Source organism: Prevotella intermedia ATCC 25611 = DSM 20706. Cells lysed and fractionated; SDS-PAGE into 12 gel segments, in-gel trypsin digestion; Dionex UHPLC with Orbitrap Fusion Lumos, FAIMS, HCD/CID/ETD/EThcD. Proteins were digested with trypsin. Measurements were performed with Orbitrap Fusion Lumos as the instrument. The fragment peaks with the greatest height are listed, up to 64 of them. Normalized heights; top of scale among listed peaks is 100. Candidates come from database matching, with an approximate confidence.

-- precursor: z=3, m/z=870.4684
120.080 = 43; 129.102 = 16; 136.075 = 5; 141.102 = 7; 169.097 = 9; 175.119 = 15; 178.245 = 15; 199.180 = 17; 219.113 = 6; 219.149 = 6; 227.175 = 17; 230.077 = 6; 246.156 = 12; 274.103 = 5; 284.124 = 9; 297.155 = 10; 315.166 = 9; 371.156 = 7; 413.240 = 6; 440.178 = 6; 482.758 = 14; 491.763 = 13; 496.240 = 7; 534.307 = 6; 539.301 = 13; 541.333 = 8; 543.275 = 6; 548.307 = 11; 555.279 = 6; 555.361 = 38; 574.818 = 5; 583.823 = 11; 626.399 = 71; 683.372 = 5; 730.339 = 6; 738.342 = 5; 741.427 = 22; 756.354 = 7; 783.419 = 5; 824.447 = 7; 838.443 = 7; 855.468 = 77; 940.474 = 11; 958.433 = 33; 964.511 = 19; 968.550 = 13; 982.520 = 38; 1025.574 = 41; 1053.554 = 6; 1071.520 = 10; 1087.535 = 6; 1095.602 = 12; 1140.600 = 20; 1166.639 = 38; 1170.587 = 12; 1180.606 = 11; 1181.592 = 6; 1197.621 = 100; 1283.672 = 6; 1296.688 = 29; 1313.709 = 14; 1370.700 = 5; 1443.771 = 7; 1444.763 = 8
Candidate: LLGEKPADGTLAFVGDGINDAPVLAR
How sure: very high, 99%
Theoretical neutral mass: 2608.3861 Da | Mass error: -1.0 ppm | Backbone bonds with an ion: 18 of 25 | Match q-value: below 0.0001 | Measured neutral mass: 2608.383 Da
Peak assignments:
175.119  y1 +R
246.156  y2 +A
555.361  y5 +PVL
626.399  y6 +A
741.427  y7 +D
855.468  y8 +N
968.550  y9 +I
1025.574  y10 +G
1140.600  y11 +D
1197.621  y12 +G
1296.688  y13 +V
1443.771  y14 +F
227.175  b2 +LL
413.240  b4 +GE
541.333  b5 +K
824.447  b8 +PAD
982.520  b10 +GT
491.763  b10++
1095.602  b11 +L
548.307  b11++
1166.639  b12 +A
583.823  b12++
1313.709  b13 +F
838.443  y8-NH3
964.511  b10-H2O
482.758  b10-H2O++
539.301  b11-H2O++
574.818  b12-H2O++
199.180  a2
141.102  internal-PA-CO
169.097  internal-PA
219.113  internal-AF
230.077  internal-ND
274.103  internal-DGT
284.124  internal-PAD
297.155  internal-GEK-H2O
315.166  internal-GEK
555.279  internal-PADGTL
120.080  imm(F)
1444.763  y14 13C